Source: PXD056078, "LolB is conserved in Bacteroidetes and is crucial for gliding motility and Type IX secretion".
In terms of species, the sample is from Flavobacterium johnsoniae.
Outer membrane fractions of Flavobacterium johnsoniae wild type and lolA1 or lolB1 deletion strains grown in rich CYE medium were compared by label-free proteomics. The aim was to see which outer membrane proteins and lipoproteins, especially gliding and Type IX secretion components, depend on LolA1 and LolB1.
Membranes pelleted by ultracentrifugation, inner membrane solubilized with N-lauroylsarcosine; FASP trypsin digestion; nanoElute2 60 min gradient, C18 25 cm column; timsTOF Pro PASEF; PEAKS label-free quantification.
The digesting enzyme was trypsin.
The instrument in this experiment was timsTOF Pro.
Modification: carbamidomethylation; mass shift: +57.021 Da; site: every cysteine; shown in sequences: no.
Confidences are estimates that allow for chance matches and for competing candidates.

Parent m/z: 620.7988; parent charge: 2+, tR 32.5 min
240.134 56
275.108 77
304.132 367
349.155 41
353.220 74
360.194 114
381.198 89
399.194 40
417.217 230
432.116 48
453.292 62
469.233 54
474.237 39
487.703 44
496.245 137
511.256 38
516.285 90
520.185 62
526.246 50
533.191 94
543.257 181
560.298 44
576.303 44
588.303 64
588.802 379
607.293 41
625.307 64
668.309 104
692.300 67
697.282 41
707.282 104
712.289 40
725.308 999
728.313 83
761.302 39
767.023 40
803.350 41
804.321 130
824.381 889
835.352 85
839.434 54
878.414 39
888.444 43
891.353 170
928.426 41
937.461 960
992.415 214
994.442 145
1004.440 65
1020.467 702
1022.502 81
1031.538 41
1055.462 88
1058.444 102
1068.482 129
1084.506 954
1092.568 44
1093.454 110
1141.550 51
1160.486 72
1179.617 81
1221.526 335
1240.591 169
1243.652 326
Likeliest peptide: GVM[+15.9949]LVNDDSFK 0.99
PTMs: oxidation on M3
Monoisotopic mass: 1239.5805 Da
Precursor error: +2.0 ppm
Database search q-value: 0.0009
Protein: Susd and RagB outer membrane lipoprotein (SAMN05444388_10227, A0A1M5IBB6)
Protein positions: 253-263
Organism: Flavobacterium johnsoniae
Peptide ends: one end was not made by the enzyme
Peak annotations:
240.134 56 b3-CH4SO
275.108 77 ?
304.132 367 b3
349.155 41 ?
353.220 74 b4-CH4SO
360.194 114 internal VM[+15.9949]L
381.198 89 ?
399.194 40 ?
417.217 230 b4
432.116 48 ?
453.292 62 ?
469.233 54 y8++
474.237 39 internal M[+15.9949]LVN
487.703 44 ?
496.245 137 y4
511.256 38 ?
516.285 90 b5
520.185 62 ?
526.246 50 ?
533.191 94 ?
543.257 181 ?
560.298 44 ?
576.303 44 ?
588.303 64 ?
588.802 379 precursor-CH4SO++
607.293 41 ?
625.307 64 ?
668.309 104 ?
692.300 67 ?
697.282 41 ?
707.282 104 ?
712.289 40 ?
725.308 999 y6
728.313 83 ?
761.302 39 ?
767.023 40 ?
803.350 41 ?
804.321 130 ?
824.381 889 y7
835.352 85 ?
839.434 54 ?
878.414 39 ?
888.444 43 ?
891.353 170 ?
928.426 41 ?
937.461 960 y8
992.415 214 ?
994.442 145 ?
1004.440 65 ?
1020.467 702 ?
1022.502 81 ?
1031.538 41 ?
1055.462 88 ?
1058.444 102 ?
1068.482 129 ?
1084.506 954 y9
1092.568 44 ?
1093.454 110 ?
1141.550 51 ?
1160.486 72 ?
1179.617 81 ?
1221.526 335 ?
1240.591 169 precursor
1243.652 326 ?